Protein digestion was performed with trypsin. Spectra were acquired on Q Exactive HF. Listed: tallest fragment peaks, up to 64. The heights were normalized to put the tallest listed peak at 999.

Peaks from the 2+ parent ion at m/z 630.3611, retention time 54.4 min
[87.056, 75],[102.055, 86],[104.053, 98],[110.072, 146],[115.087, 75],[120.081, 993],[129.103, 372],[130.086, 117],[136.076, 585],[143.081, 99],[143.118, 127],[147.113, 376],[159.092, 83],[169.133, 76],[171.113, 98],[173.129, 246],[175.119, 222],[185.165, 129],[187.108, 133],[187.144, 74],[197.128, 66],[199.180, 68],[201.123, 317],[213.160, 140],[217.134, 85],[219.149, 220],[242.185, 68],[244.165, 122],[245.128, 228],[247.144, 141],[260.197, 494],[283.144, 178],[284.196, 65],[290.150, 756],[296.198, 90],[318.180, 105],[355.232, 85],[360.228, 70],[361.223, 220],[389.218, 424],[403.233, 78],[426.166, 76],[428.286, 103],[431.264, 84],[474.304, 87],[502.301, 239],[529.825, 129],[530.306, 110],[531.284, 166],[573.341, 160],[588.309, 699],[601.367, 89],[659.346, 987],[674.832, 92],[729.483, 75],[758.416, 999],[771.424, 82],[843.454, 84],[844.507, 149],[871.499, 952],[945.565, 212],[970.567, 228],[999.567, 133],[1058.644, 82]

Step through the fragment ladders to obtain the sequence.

Precursor record: m/z 630.3611 | charge 2+ | neutral mass 1258.708 Da.

y series read C-terminus first; origin at water plus a proton (19.018):
y1 175.119: +156.101 = R
y(n) 531.284: +356.165 = residues not identified by this step
y(n) 588.309: +57.025 = G
y(n) 659.346: +71.037 = A
y(n) 758.416: +99.070 = V
y(n) 871.499: +113.083 = L/I
y(n) 970.567: +99.068 = V
Spacing between the final y ion and MH+: 289.15 = residues not identified by this step

Stepping through the b ions from the N-terminus, beginning from a proton (1.007):
b2 143.081: +142.074 = tentatively A + A
b3 290.150: +147.069 = F
b4 389.218: +99.068 = V
b5 502.301: +113.083 = L/I
b6 601.367: +99.066 = V

From these steps alone: <gap 142.074>FVLVAG<gap 356.165>R. L = Leu or Ile.

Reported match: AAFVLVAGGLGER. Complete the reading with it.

AA weighs 142.074, for the gap of 142.074.
GLGE weighs 356.170, for the gap of 356.165.
Peptide mass: 1258.703 Da (calculated).

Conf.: high
Matched peaks: 175.119 y1, 531.284 y5, 588.309 y6, 659.346 y7, 758.416 y8, 871.499 y9, 970.567 y10, 143.081 b2, 290.150 b3, 389.218 b4, 502.301 b5, 601.367 b6, 115.087 a2, 361.223 a4, 474.304 a5, 143.118 int(VA-CO), 171.113 int(VA), 185.165 int(VL-CO), 213.160 int(VL), 219.149 int(FV-CO), 247.144 int(FV), 284.196 int(LVA), 318.180 int(AFV), 360.228 int(FVL), 431.264 int(AFVL), 102.055 imm E, 120.081 imm F